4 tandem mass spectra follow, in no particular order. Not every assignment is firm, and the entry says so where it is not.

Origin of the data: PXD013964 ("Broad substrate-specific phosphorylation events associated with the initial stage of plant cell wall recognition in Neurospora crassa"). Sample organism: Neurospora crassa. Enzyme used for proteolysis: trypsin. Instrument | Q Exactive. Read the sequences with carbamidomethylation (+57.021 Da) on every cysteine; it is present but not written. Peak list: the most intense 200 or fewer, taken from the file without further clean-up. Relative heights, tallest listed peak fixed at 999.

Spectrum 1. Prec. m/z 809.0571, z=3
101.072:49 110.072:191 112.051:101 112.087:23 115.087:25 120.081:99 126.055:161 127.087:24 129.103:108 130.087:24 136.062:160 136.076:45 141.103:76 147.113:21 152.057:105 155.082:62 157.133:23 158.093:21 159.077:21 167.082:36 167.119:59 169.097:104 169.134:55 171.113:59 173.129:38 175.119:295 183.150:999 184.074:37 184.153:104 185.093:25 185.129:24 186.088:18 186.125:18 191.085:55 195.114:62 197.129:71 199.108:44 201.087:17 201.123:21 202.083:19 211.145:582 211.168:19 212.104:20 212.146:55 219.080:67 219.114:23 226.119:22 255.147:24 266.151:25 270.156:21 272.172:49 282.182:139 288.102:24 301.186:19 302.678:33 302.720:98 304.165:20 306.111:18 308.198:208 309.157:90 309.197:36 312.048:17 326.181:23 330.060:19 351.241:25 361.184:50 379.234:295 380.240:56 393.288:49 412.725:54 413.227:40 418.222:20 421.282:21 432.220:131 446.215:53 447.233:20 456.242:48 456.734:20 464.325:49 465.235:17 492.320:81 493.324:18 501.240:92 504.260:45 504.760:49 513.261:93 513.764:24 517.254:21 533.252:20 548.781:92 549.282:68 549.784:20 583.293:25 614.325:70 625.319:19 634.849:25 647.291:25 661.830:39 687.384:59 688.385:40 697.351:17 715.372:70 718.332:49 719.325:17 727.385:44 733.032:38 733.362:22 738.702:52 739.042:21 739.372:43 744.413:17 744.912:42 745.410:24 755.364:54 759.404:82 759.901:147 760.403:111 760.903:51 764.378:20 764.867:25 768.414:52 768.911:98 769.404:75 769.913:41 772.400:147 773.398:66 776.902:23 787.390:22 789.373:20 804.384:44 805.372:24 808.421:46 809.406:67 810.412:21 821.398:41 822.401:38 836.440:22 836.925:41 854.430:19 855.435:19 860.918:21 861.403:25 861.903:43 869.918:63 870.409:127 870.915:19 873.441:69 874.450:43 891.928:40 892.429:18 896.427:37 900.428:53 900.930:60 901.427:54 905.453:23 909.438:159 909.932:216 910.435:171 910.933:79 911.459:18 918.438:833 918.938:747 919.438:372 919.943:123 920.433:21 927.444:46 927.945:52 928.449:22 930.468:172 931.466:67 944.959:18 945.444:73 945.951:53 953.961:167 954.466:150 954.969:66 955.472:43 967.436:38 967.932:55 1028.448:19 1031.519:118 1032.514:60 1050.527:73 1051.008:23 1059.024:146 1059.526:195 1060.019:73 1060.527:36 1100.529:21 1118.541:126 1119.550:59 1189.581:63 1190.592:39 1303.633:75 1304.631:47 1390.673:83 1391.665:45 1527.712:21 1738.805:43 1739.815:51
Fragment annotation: y1+ (175.119) | y2+ (304.165) | y3+ (361.184) | y4+ (432.220) | y10+ (1028.448) | y19++ (967.436) | b2+ (211.145) | b3+ (308.198) | b4+ (421.282) | b5+ (492.320) | y1-NH3+ (158.093) | y5-H3PO4+ (501.240) | y6-H3PO4+ (614.325) | y7-H3PO4+ (715.372) | y8-H3PO4+ (772.400) | y9-H3PO4+ (873.441) | y10-H3PO4+ (930.468) | y11-H3PO4+ (1031.519) | y12-H3PO4+ (1118.541) | y13-H3PO4+ (1189.581) | y14-H3PO4+ (1303.633) | y15-H3PO4+ (1390.673) | y16-H3PO4+ (1527.712) | y18-H3PO4+ (1738.805) | y18-H3PO4++ (869.918) | y19-H3PO4++ (918.438) | y20-H3PO4++ (953.961) | y22-H3PO4++ (1059.024) | a2+ (183.150) | a4+ (393.288) | a5+ (464.325) | internal-AP-CO (141.103) | internal-IA-CO (157.133) | internal-AS (159.077) | internal-PP-CO (167.119) | internal-AP (169.097) | internal-SN-H2O (184.074) | internal-IA (185.129) | internal-NA (186.088) | internal-PP (195.114) | internal-SN (202.083) | internal-PN (212.104) | internal-APP (266.151) | internal-PIA (282.182) | internal-PPN (309.157) | internal-PPIA (379.234) | internal-PPNH (446.215) | internal-PPNHS (533.252) | internal-PPNHSN (647.291) | imm H (110.072) | imm R-NH3 (112.087) | a2+ iso1 (184.153) | b2+ iso1 (212.146) | internal-PPIA iso1 (380.240) | b5+ iso1 (493.324) | y8-H3PO4+ iso1 (773.398) | y9-H3PO4+ iso1 (874.450) | y19-H3PO4++ iso1 (918.938) | y19-H3PO4++ iso2 (919.438) | y19-H3PO4++ iso3 (919.943) | y10-H3PO4+ iso1 (931.466) | y20-H3PO4++ iso1 (954.466) | y20-H3PO4++ iso2 (954.969) | y20-H3PO4++ iso3 (955.472) | y19++ iso1 (967.932) | y11-H3PO4+ iso1 (1032.514) | y22-H3PO4++ iso1 (1059.526) | y22-H3PO4++ iso2 (1060.019) | y22-H3PO4++ iso3 (1060.527) | y12-H3PO4+ iso1 (1119.550) | y13-H3PO4+ iso1 (1190.592) | y14-H3PO4+ iso1 (1304.631) | y15-H3PO4+ iso1 (1391.665) | y18-H3PO4+ iso1 (1739.815)
Candidates:
#1 LPPIAPPNHSNASTGTGTLS(ph)AGER (confidence 99%)

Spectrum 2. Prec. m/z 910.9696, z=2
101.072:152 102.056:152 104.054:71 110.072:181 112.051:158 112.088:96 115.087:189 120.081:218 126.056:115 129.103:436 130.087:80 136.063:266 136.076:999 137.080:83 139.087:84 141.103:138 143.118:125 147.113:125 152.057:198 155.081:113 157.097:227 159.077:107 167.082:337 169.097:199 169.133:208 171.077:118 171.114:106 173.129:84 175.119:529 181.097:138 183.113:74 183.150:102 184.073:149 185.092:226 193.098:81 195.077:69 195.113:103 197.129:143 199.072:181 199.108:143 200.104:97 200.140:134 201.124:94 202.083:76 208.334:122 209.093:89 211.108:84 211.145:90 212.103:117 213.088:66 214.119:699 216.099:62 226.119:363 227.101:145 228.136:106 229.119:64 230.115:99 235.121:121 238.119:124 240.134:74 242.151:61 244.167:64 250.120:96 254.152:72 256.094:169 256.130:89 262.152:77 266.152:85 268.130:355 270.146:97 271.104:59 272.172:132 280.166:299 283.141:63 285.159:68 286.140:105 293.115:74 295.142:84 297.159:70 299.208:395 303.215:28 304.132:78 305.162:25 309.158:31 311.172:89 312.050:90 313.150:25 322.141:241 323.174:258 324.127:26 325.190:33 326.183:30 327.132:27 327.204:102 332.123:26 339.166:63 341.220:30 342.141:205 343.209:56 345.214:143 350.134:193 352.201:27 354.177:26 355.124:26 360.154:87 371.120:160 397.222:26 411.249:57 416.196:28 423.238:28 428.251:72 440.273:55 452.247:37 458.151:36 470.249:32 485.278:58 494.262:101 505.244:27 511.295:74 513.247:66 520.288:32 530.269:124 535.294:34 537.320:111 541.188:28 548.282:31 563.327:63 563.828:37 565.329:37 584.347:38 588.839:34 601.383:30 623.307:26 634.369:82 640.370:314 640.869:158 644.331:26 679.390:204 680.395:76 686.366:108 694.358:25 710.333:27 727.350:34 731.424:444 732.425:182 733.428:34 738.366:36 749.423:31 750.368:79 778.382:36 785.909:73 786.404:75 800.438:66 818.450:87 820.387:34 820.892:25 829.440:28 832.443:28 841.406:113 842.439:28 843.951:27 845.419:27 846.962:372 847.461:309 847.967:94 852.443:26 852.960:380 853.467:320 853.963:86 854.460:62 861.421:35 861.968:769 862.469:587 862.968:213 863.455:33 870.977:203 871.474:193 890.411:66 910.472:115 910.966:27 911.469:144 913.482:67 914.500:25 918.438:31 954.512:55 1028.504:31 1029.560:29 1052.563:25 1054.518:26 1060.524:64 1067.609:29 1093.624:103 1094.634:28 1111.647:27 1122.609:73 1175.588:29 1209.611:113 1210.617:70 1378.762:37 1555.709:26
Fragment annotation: y1+ (147.113) | y3+ (345.214) | y7+ (841.406) | y11+ (1209.611) | b2+ (157.097) | b3+ (214.119) | b4+ (327.204) | b6+ (511.295) | y1-NH3+ (130.087) | y4-H3PO4+ (428.251) | y11-H3PO4+ (1111.647) | y17-H2O++ (852.443) | b2-H2O+ (139.087) | b15-H3PO4+ (1378.762) | a2+ (129.103) | a4+ (299.208) | y11+ iso1 (1210.617)
Candidates:
#1 VGGLPSTPSAITLTT(ph)PTK (confidence 75%)
#2 VGGLPSTPSAITLT(ph)TPTK (confidence 5%)
#3 VGGLPSTPSAIT(ph)LTTPTK (confidence 5%)

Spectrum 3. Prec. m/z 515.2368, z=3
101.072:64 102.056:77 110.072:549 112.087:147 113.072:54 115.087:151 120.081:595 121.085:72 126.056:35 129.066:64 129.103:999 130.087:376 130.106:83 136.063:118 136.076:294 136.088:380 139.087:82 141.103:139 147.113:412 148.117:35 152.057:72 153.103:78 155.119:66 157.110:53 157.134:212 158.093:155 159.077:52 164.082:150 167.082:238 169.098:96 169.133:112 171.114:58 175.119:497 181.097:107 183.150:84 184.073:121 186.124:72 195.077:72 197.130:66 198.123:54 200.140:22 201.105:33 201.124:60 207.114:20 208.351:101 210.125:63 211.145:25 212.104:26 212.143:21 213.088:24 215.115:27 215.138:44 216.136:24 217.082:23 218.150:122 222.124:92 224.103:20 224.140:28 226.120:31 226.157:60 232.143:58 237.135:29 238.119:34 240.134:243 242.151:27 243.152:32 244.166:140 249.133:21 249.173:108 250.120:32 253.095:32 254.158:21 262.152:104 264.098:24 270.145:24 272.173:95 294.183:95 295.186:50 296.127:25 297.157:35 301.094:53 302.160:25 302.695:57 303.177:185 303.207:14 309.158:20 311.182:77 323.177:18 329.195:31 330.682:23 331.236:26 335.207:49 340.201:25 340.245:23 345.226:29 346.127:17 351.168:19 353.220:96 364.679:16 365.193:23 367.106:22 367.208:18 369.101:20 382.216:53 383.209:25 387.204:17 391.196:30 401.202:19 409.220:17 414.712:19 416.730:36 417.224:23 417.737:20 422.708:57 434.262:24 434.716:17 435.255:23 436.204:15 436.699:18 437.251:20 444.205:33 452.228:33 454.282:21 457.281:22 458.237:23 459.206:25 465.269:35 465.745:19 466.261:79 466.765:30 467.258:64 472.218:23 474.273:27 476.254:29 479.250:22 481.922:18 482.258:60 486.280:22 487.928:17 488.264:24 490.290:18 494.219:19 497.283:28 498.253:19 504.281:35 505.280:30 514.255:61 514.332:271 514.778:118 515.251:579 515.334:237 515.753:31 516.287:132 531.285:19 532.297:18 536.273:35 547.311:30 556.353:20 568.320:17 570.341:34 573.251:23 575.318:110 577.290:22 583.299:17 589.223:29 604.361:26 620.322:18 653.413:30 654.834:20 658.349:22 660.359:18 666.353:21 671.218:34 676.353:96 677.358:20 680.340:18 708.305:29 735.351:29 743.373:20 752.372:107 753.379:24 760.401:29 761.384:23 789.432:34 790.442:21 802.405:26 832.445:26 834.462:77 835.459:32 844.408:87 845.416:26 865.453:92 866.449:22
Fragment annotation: y1+ (175.119) | y2+ (232.143) | y13++ (708.305) | b2+ (186.124) | b5++ (242.151) | b8+ (844.408) | b8++ (422.708) | b9++ (479.250) | y1-H2O+ (157.110) | y1-NH3+ (158.093) | y2-NH3+ (215.115) | b2-NH3+ (169.098) | b3-NH3+ (270.145) | b5-NH3+ (466.261) | imm R-NH3 (112.087) | b8+ iso1 (845.416)
Candidates:
#1 KGTPVS(ph)PPLS(ph)STGR (confidence 15%)
#2 KGT(ph)PVS(ph)PPLSSTGR (confidence 10%)
#3 KGTPVS(ph)PPLSS(ph)TGR (confidence 10%)

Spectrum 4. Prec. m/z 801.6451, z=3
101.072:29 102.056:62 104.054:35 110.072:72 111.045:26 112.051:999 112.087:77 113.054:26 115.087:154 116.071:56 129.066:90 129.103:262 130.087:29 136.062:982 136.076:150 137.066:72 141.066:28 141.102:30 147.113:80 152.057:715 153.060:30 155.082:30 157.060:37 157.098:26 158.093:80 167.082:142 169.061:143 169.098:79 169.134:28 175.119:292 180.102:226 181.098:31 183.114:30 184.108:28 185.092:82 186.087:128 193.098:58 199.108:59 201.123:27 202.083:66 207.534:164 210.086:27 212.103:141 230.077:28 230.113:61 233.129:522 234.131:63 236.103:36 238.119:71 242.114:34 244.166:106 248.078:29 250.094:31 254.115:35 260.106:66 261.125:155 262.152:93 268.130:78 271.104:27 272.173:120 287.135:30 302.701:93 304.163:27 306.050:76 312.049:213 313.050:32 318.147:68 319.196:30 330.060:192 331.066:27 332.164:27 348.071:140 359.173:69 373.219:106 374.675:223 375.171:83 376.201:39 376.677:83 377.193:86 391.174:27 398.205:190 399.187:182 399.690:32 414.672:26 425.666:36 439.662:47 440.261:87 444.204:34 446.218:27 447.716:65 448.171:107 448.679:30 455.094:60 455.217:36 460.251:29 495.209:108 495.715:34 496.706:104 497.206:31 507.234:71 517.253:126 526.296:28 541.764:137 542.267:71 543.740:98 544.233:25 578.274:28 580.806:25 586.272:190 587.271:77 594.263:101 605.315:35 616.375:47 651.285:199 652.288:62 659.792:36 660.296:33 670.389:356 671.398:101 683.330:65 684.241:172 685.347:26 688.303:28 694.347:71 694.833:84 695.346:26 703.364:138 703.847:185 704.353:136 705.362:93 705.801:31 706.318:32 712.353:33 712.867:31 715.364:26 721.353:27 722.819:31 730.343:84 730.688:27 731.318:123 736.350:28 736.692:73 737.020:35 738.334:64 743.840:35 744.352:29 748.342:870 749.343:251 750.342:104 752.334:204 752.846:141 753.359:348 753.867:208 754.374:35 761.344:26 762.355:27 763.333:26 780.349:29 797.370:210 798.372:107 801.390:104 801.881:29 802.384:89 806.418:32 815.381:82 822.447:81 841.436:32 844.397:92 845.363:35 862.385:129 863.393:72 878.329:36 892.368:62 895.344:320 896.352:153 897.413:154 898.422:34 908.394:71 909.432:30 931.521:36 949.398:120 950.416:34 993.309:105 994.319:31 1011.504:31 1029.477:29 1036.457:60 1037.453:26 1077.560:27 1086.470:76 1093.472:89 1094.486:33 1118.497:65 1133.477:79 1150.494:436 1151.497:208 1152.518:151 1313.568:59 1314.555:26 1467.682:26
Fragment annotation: y1+ (175.119) | y2+ (262.152) | y3+ (376.201) | y4+ (507.234) | y5+ (594.263) | y6+ (651.285) | y7+ (748.342) | y7++ (374.675) | y8+ (862.385) | y10+ (1036.457) | y11+ (1093.472) | y12+ (1150.494) | y13+ (1313.568) | y14++ (705.801) | b3+ (377.193) | b8+ (993.309) | b12++ (684.241) | y1-NH3+ (158.093) | y3-NH3+ (359.173) | y7-H2O+ (730.343) | y7-NH3+ (731.318) | y8-NH3+ (845.363) | y12-NH3+ (1133.477) | b4-H3PO4+ (446.218) | b5-H3PO4+ (517.253) | b8-H3PO4+ (895.344) | b8-H3PO4++ (448.171) | b9-H3PO4++ (496.706) | a2+ (193.098) | internal-GGS (202.083) | internal-PGS (242.114) | internal-PYG (318.147) | imm M (104.054) | imm R-NH3 (112.087) | imm Y (136.076) | b9-H3PO4++ iso1 (497.206) | y6+ iso1 (652.288) | y7+ iso1 (749.343) | y7+ iso2 (750.342) | y8+ iso1 (863.393) | b8-H3PO4+ iso1 (896.352) | b8+ iso1 (994.319) | y10+ iso1 (1037.453) | y12+ iso1 (1151.497)
Candidates:
#1 GYRS(ph)AS(ph)PNPYGGSSNPGSMNSR (confidence 98%)